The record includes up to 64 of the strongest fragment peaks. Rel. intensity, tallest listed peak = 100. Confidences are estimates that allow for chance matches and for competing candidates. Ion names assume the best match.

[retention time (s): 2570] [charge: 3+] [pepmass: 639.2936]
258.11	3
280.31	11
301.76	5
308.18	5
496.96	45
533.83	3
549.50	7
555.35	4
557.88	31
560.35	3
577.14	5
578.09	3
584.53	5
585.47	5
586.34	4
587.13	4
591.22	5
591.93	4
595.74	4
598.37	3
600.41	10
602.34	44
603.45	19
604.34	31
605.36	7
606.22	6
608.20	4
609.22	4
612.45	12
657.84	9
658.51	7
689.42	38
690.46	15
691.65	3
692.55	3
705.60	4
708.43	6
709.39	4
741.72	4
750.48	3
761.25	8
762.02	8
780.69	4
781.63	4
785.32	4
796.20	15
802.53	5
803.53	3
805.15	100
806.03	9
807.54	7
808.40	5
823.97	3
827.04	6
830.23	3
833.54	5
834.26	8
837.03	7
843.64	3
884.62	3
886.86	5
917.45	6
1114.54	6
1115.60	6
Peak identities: y5 at 602.34; y6 at 689.42; y7 at 802.53; y8 at 917.45; y14^2 at 805.15; b2 at 308.18; b5 at 608.20; b9 at 1114.54; b9^2 at 557.88; b11^2 at 657.84; a2 at 280.31; y14-H2O^2 or y14-NH3^2 at 796.20; y5 isotope at 603.45; y6 isotope at 690.46; y7 isotope at 803.53
Matches:
#1 (+57.02)-SYSGREFDDLSPTEQK (85%)
Formula: C81H122N22O32
Theoretical neutral mass: 1914.8596 Da
Intensity explained: 50%
Bonds covered: 6 of 15
Observed mass: 1914.859 Da
Residues whose order the peaks leave open: S1-Y2, S3-R5, E6-D8, P12-K16

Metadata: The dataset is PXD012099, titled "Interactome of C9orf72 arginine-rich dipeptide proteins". The sample under study is from Drosophila melanogaster. Recorded for this sample: material: brain (adult neurons); genotype: elavGS-driven polyPR (90-100 repeats) with GSTAP tag; treatment: bait: polyPR; extract: tandem affinity purification (GSTAP). For digestion, trypsin was used. The measurements used LTQ Orbitrap Velos as the mass spectrometer and CID for fragmentation. Fragment m/z values are accurate only to about 0.5.